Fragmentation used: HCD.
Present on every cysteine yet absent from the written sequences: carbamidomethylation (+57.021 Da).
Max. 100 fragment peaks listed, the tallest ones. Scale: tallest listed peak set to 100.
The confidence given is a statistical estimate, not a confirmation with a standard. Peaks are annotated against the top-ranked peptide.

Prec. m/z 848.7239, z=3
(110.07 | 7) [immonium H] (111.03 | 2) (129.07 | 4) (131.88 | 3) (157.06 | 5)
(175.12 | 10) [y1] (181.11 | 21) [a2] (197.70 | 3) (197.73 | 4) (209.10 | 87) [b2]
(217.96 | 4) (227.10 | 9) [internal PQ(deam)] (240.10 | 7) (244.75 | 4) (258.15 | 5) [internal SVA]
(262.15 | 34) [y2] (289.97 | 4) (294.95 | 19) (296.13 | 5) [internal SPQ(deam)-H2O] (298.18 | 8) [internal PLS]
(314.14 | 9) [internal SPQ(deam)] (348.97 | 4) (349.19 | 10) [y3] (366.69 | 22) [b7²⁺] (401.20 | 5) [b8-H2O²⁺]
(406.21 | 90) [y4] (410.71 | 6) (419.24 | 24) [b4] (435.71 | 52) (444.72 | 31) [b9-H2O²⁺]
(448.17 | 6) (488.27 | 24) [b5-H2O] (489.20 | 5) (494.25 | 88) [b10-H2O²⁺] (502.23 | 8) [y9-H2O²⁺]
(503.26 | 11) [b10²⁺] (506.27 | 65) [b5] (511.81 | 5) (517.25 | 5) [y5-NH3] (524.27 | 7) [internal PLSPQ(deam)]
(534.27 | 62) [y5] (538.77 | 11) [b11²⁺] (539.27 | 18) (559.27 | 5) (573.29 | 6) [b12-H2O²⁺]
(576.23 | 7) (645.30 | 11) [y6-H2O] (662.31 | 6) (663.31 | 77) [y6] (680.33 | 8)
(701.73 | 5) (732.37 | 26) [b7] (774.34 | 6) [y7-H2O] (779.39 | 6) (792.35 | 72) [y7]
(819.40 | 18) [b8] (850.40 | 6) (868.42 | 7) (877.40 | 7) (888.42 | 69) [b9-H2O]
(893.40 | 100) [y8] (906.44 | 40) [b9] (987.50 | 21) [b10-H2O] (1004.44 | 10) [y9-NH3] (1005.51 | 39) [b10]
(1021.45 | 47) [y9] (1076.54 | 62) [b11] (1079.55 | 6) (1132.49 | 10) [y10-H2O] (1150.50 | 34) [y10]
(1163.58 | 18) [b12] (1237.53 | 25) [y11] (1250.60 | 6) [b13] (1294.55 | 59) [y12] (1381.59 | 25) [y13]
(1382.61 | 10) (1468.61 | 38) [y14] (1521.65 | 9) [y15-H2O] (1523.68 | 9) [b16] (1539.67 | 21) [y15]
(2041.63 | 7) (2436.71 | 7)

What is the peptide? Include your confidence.
HAPLSPQ(deam)SSVASSGSEQTEEQGSSR
Reliability: 99%

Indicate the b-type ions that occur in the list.
b2, b4, b5, b7, b8, b9, b10, b11, b12, b13 and b16.

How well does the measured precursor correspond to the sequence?
The m/z calculates to 848.7197, so the error is +5.0 ppm.